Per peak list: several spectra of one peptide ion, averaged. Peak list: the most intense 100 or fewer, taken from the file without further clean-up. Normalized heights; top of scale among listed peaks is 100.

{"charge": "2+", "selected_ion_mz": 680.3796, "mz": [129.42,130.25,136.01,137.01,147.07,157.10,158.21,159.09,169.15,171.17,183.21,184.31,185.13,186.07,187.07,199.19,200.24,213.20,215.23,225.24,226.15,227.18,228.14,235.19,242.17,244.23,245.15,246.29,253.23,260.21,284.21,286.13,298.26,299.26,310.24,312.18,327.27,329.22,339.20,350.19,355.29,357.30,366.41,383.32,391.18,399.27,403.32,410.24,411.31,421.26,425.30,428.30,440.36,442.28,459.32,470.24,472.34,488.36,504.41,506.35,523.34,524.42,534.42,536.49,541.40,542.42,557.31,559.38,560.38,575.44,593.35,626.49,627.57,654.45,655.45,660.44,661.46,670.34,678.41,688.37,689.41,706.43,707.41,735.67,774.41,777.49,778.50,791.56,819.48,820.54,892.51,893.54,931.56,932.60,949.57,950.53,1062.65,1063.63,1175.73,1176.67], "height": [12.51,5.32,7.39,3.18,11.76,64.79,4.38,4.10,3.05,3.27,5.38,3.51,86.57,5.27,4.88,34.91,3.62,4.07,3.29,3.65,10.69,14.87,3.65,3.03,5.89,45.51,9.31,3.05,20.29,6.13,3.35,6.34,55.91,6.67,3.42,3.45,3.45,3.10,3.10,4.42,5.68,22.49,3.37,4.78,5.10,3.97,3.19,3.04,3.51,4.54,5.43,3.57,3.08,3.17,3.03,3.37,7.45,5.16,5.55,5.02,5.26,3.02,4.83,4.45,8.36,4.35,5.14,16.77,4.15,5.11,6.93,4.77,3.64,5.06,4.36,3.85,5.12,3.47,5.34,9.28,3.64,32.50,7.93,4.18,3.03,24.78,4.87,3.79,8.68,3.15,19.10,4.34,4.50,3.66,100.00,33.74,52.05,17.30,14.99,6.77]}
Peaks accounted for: 147.07 [y1]; 157.10 [a2]; 185.13 [b2]; 226.15 [y2-H2O]; 227.18 [y2-NH3]; 244.23 [y2]; 298.26 [b3]; 357.30 [y3]; 383.32 [a4]; 411.31 [b4]; 440.36 [a5]; 472.34 [y4]; 541.40 [y5-H2O]; 559.38 [y5]; 560.38 [y5 13C]; 626.49 [a7]; 654.45 [b7]; 688.37 [y6-H2O]; 706.43 [y6]; 707.41 [y6 13C]; 777.49 [y7]; 778.50 [y7 13C]; 892.51 [y8]; 893.54 [y8 13C]; 931.56 [y9-H2O]; 949.57 [y9]; 950.53 [y9 13C]; 1062.65 [y10]; 1063.63 [y10 13C]; 1175.73 [y11]; 1176.67 [y11 13C]
Candidate peptides:
#1 ALLLGDAFSDLPK: 99%
Chemical formula: C63H102N14O19; Monoisotopic mass: 1358.7446 Da

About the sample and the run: Source organism: Zea mays. Spectra were acquired by HCD fragmentation. The fragment scans are low resolution (about ±0.5 m/z).